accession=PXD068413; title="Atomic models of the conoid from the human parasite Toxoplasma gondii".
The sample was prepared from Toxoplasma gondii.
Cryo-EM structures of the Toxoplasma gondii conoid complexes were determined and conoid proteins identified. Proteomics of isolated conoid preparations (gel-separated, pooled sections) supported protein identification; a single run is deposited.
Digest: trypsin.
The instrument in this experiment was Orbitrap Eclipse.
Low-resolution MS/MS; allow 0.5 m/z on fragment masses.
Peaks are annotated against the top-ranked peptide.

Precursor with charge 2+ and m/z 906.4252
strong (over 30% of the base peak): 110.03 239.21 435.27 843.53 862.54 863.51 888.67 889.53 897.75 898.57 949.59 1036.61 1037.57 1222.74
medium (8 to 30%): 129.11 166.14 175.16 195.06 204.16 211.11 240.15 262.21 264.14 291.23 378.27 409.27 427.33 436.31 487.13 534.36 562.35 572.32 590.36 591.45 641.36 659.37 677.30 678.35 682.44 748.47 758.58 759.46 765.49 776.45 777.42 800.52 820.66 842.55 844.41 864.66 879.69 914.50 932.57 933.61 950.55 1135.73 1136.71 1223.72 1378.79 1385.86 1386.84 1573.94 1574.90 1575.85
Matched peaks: y2 at 204.16 | a2 at 211.11 | b2 at 239.21 | y3 at 291.23 | y4 at 378.27 | b4-H2O at 409.27 | b4 at 427.33 | y5 at 435.27 | y5 isotope at 436.31 | y6 at 534.36 | a5 at 562.35 | b5-H2O at 572.32 | b5 at 590.36 | y7 at 591.45 | b6-H2O at 659.37 | b6 at 677.30 | y8 at 678.35 | a7 or y9-NH3 at 748.47 | b7-H2O at 758.58 | b7-H2O isotope at 759.46 | y9 at 765.49 | b7 at 776.45 | b7 isotope at 777.42 | y10 at 862.54 | precursor-H2O(2+) at 897.75 | b9-H2O or y11-NH3 at 932.57 | y11 at 949.59 | b9 at 950.55 | y12 at 1036.61 | y12 isotope at 1037.57 | y13 at 1135.73 | y13 isotope at 1136.71 | y14 at 1222.74 | y14 isotope at 1223.72 | y15 at 1385.86 | y15 isotope at 1386.84 | y17 at 1573.94 | y17 isotope at 1574.90
Top hit: HTSTYSVSSPSSGVGSSGK
Assignment confidence: 0.99
Lower-ranked matches: n/a
Mods: none | Mass error: +1.4 ppm | Bond coverage: 15 of 18 | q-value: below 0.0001 | Protein: Mitochondrial carrier superfamily protein (TGME49_242460, A0A125YHX8) | Taxon: Toxoplasma gondii | Neutral mass: 1810.836 Da | Order taken from the database: H1-T2, S3-T4, G18-K19